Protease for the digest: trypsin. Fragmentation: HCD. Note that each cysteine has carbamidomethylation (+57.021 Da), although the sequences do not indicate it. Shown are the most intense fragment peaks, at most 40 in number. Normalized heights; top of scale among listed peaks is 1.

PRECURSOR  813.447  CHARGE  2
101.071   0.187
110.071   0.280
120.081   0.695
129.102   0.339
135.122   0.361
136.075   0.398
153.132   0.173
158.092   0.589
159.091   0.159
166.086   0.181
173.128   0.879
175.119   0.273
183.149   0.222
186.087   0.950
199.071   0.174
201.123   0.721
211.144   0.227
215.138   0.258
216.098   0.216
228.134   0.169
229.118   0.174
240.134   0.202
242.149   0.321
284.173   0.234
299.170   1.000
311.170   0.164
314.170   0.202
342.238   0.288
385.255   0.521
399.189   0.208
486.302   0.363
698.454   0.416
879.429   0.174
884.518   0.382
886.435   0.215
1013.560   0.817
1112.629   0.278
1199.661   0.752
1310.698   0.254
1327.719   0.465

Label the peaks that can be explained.
175.12 y1; 385.26 y3; 486.30 y4; 698.45 y6; 884.52 y8; 1013.56 y9; 1112.63 y10; 1199.66 y11; 1327.72 y12; 186.09 b2; 299.17 b3; 1310.70 y12-17; 158.09 a2; 183.15 int(PI-28); 201.12 int(VE-28); 211.14 int(PI); 215.14 int(LT); 216.10 int(QS); 229.12 int(VE); 242.15 int(IQ); 101.07 immonium Q

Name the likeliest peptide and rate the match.
NAIQSVEADVLTPIR
Estimated confidence: firm, 99%

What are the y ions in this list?
y1, y3, y4, y6, y8, y9, y10, y11 and y12.